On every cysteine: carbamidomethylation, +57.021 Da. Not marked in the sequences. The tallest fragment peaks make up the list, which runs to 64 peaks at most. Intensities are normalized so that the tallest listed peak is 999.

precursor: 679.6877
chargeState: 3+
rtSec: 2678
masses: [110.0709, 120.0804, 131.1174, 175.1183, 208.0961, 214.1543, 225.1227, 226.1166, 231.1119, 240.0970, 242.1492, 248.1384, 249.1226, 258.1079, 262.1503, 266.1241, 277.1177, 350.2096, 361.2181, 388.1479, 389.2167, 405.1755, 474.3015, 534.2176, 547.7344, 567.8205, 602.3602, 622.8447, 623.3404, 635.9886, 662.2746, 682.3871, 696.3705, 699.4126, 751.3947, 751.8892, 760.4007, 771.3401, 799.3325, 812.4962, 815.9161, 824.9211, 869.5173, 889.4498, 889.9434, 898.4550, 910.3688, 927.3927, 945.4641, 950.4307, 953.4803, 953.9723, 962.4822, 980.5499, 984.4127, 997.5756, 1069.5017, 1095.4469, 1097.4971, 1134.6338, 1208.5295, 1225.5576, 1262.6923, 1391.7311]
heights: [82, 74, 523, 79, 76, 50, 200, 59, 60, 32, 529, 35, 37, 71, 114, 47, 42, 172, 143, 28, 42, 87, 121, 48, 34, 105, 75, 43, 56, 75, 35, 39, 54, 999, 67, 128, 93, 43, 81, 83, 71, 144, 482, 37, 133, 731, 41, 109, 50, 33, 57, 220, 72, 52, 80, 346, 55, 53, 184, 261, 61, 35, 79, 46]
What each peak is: y1 +R 175.1183, y2 +S 262.1503, y3 +V 361.2181, y4 +I 474.3015, y5 +Q 602.3602, y6 +P 699.4126, y6^2+ 350.2096, y7 +L 812.4962, y8 +G 869.5173, y9 +Q 997.5756, y10 +H 1134.6338, y10^2+ 567.8205, y11 +Q 1262.6923, y12 +E 1391.7311, y12^2+ 696.3705, y13^2+ +Q 760.4007, y14^2+ +E 824.9211, y15^2+ +F 898.4550, y16^2+ +Q 962.4822, b2 +IQ 242.1492, b3 +F 389.2167, b10 1225.5576, y6-17 682.3871, y9-17 980.5499, y11-18^2+ 622.8447, y11-17^2+ 623.3404, y13-18^2+ 751.3947, y13-17^2+ 751.8892, y14-18^2+ 815.9161, y15-18^2+ 889.4498, y15-17^2+ 889.9434, y16-18^2+ 953.4803, y16-17^2+ 953.9723, b2-17 225.1227, b10-17 1208.5295, a2 214.1543, internal-PQ 226.1166, internal-EQ-18 240.0970, internal-FE-28 249.1226, internal-EQ 258.1079, internal-QH 266.1241, internal-FE 277.1177, internal-QFE 405.1755, internal-FEQE 534.2176, immonium H 110.0709, immonium F 120.0804
First choice: IQFEQEQHQGLPQIVSR
Assignment confidence: 99%
PTMs: none
Calculated monoisotopic mass: 2036.0439 Da
Error: -1.3 ppm
Explained intensity: 81%
Cleavages seen: 16 of 16
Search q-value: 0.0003
Observed mass: 2036.041 Da

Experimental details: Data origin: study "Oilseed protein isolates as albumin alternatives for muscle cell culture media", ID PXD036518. Peptides were produced with trypsin as the protease. Instrument: Orbitrap Exploris 480 (fragmentation by HCD).